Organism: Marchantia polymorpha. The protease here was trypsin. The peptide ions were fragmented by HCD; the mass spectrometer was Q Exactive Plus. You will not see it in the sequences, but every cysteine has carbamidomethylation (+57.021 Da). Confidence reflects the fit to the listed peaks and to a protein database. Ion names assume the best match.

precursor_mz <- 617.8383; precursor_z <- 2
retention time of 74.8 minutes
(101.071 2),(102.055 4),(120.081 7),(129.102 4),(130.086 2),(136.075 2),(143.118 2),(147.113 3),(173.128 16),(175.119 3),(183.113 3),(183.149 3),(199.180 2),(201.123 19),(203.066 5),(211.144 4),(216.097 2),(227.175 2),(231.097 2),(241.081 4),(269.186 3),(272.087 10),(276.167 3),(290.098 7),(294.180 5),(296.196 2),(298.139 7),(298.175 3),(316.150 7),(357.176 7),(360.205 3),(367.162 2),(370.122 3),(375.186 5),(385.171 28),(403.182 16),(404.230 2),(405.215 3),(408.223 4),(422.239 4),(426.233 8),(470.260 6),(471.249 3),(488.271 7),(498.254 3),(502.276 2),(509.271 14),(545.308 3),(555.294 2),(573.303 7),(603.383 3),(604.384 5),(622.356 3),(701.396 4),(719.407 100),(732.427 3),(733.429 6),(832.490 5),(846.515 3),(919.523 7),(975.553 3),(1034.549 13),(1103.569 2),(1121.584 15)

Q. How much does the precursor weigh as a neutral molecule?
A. That works out to 1233.662 Da: (m/z − 1.00728) × 2.

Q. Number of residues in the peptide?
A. It has 11 residues.

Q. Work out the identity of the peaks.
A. 101.071 -> Imm-Q | 120.081 -> Imm-F | 129.102 -> y1-H2O+ | 130.086 -> y1-NH3+ | 147.113 -> y1+ | 173.128 -> a2+ | 183.113 -> b2-H2O+ | 183.149 -> int IP-CO | 201.123 -> b2+ | 203.066 -> int SD | 211.144 -> int IP | 216.097 -> int SQ | 272.087 -> int SDS-H2O | 290.098 -> int SDS | 294.180 -> y2+ | 298.139 -> b3-H2O+ | 298.175 -> int SIP | 316.150 -> b3+ | 360.205 -> y6++ | 375.186 -> a4+ | 385.171 -> b4-H2O+ | 403.182 -> b4+ | 404.230 -> y3-H2O+ | 405.215 -> y3-NH3+ | 422.239 -> y3+ | 426.233 -> int PLSQ | 498.254 -> b5-H2O+ | 509.271 -> y4+ | 573.303 -> int PLSQF | 622.356 -> y5+ | 701.396 -> y6-H2O+ | 719.407 -> y6+ | 832.490 -> y7+ | 919.523 -> y8+ | 1034.549 -> y9+ | 1103.569 -> y10-H2O+ | 1121.584 -> y10+

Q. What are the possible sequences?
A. ISDSIPLSQFK
ID confidence: 99%